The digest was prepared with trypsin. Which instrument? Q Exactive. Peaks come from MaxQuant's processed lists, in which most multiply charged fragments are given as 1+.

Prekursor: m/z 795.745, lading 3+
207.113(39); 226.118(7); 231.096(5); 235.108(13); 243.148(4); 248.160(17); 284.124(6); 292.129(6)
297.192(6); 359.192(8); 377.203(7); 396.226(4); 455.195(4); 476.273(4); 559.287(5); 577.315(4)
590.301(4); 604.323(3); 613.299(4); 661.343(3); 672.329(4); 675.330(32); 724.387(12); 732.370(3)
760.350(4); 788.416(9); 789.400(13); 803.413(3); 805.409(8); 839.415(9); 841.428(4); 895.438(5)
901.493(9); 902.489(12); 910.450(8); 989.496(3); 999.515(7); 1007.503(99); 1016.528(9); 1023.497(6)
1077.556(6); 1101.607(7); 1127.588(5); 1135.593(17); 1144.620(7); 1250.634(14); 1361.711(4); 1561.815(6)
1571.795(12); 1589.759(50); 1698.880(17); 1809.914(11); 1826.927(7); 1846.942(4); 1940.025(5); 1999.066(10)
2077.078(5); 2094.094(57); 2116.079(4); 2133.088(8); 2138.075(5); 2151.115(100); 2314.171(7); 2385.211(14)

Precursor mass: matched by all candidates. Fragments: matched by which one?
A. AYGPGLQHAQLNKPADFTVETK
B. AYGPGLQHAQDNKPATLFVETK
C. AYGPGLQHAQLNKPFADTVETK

(A)

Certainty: 99%
Assignments:
207.11 a2+
231.10 int(ET)
235.11 b2+
248.16 y2+
284.12 int(PAD)
292.13 b3+
297.19 int(KPA)
359.19 y3-H2O+
377.20 y3+
396.23 int(PGLQ)
476.27 y4+
559.29 b6+
577.32 y5+
604.32 int(PGLQHA)
724.39 y6+
839.42 y7+
841.43 y15-NH3++
895.44 b9+
910.45 y8+
989.50 y9-H2O+
1007.50 y9+
1023.50 b10+
1135.59 y10+
1250.63 b12+
1561.82 y14+
1698.88 y15+
1809.91 y16-NH3+
1826.93 y16+
1940.03 y17+
2077.08 y19-NH3+
2094.09 y19+
2133.09 y20-H2O+
2138.08 b20+
2151.12 y20+
2314.17 y21+
2385.21 parent+